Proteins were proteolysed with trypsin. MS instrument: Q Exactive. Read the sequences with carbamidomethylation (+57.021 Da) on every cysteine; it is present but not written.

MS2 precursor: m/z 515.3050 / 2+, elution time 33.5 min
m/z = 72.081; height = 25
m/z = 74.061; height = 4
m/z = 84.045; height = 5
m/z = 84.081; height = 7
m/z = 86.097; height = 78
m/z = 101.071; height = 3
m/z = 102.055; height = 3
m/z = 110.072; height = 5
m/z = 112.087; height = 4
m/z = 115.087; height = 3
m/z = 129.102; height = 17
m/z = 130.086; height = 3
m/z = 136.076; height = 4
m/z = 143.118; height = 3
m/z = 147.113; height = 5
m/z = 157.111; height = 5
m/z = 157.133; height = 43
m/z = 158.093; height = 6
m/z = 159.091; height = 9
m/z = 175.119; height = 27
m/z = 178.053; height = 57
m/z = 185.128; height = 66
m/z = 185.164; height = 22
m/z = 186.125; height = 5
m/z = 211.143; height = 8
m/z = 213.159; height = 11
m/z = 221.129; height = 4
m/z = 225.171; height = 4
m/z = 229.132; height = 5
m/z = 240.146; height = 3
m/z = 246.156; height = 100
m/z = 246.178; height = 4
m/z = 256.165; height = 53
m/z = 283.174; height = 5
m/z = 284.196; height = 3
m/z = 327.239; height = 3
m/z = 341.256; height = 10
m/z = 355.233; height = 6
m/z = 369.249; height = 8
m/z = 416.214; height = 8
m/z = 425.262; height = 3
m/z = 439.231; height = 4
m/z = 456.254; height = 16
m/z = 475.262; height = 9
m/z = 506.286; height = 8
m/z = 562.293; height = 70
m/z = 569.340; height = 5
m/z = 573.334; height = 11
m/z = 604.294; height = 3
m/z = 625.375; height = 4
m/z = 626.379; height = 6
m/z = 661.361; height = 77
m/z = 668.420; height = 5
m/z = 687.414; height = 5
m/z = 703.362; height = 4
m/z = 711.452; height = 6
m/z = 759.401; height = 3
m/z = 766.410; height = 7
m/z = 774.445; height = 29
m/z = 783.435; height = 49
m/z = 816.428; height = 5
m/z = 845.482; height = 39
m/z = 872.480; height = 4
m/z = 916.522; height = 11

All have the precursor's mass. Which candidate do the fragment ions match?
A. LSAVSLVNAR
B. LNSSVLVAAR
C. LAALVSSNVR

Option C. The number of matched b and y ions is 3 for A, 3 for B and 10 for C.

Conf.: 99%
Interpreted peaks:
175.119 y(1)+
475.262 y(4)+
562.293 y(5)+
661.361 y(6)+
774.445 y(7)+
845.482 y(8)+
916.522 y(9)+
185.128 b(2)+
256.165 b(3)+
369.249 b(4)+
158.093 y(1)-NH3+
157.133 a(2)+
341.256 a(4)+
185.164 internal LV-CO
213.159 internal LV
284.196 internal ALV
355.233 internal AALV
72.081 imm(V)
86.097 imm(L/I)
112.087 imm(R-NH3)
Probable second peptide in the scan: RIADLVDAR/2 at m/z 514.80, with y(2)+ 246.156, b(4)+ 456.254, b(5)+ 569.340, y(5)+ 573.334, y(7)+ 759.401, b(7)+ 783.435, y(8)+ 872.480